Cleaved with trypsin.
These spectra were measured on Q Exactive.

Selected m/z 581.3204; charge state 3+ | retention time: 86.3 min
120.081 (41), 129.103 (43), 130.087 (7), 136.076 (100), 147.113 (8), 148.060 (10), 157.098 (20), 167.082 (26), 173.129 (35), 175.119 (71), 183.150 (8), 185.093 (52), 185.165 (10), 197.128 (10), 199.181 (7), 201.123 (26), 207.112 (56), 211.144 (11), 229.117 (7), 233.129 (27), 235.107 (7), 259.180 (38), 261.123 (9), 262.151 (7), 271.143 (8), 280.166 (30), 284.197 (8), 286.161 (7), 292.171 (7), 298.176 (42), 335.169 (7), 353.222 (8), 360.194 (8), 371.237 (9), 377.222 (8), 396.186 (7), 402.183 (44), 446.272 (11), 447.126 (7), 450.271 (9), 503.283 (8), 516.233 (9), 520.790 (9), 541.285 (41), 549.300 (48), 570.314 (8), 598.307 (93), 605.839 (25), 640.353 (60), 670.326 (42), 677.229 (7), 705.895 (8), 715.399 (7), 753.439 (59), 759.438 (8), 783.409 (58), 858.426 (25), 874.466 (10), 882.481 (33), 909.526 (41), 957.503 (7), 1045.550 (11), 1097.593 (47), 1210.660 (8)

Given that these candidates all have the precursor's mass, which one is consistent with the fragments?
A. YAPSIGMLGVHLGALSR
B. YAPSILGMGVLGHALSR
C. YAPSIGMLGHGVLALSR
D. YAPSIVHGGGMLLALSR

B. Matching the b and y ions to the spectrum gives 10 for A, 15 for B, 8 for C and 7 for D.

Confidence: 99%
Fragment assignments: Y immonium (136.076); y1 (175.119); a2 (207.112); b2 (235.107); y2 (262.151); int PSI-H2O (280.166); int ILG (284.197); y5(2+) (292.171); int PSI (298.176); y7(2+) (377.222); y4 (446.272); y15(3+) (503.283); y10(2+) (520.790); y11(2+) (549.300); y12(2+) (605.839); y6 (640.353); y14(2+) (705.895); y7 (753.439); y9 (909.526); y11 (1097.593); y12 (1210.660)